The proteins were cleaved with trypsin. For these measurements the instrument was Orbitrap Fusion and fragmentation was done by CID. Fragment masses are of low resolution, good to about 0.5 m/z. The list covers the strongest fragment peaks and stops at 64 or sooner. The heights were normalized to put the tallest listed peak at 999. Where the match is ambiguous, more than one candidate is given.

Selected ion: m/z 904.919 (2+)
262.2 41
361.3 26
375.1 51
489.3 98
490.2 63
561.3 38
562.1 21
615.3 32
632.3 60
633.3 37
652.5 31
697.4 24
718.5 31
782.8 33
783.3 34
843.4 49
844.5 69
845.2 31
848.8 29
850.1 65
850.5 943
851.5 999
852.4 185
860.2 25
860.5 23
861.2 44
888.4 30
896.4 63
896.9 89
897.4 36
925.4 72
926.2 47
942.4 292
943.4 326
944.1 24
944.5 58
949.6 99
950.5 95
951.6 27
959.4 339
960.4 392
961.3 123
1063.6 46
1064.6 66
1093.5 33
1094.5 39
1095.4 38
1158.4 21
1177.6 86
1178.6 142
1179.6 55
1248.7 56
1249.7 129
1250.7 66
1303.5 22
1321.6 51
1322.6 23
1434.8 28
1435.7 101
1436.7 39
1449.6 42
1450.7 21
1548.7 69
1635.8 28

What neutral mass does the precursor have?
Result 1807.823 Da; calc: (m/z − 1.00728) × 2.

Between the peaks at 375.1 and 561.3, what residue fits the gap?
The spacing comes out at 186.2. That corresponds to tryptophan (W), residue mass 186.1.

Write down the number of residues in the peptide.
Residues: 15.

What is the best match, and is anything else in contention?
#1 NMEWANNVPTYQVSR (high)

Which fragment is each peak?
850.5: y7; 959.4: b8; 942.4: b8-NH3; 949.6: y8; 489.3: y4; 896.9: precursor-NH3(2+); 1177.6: y10; 632.3: b5; 1248.7: y11; 375.1: b3; 843.4: b7-NH3; 1063.6: y9; 262.2: y2; 561.3: b4; 615.3: b5-NH3; 652.5: y5; 1434.8: y12; 361.3: y3; 1303.5: b11-NH3

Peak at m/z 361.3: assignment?
Peak m/z 361.3 -> y3: the last 3 residues (VSR), charge 1+.

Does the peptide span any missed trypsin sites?
No, none.